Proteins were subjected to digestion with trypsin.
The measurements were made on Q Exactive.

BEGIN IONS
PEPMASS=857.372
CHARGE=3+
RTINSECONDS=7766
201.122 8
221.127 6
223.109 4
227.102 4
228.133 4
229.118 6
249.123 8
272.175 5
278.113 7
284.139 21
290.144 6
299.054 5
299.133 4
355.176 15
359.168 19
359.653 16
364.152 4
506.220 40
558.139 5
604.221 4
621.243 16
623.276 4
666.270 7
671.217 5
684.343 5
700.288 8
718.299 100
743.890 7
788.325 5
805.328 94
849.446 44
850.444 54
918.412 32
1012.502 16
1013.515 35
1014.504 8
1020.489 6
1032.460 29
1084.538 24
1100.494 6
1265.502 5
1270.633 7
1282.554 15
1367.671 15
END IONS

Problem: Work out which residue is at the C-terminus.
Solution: Arginine, i.e. R.

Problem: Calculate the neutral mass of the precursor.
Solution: Neutral mass = 3 × (m/z − 1.00728) = 2569.094 Da.

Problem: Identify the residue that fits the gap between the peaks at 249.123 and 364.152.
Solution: The two peaks differ by 115.029; this matches aspartate (D), residue mass 115.027.

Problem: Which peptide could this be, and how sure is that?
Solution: {"FTDSTNPFNYTSYNLSPDSEDR": "99%"}

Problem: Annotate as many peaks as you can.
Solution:
290.144,y2
506.220,y4
621.243,y5
718.299,y6
359.653,y6 2+
805.328,y7
918.412,y8
1032.460,y9
1282.554,y11
249.123,b2
364.152,b3
666.270,b6
604.221,y5-NH3
700.288,y6-H2O
221.127,a2
201.122,internal LS
228.133,internal NL
278.113,internal NY
359.168,internal NPF

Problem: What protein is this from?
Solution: Chitin synthase 3 complex protein CSI2 (CSI2, Q08054), residues 290 to 311.

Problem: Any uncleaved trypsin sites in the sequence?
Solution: The peptide contains none.

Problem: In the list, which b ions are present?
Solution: b2, b3 and b6.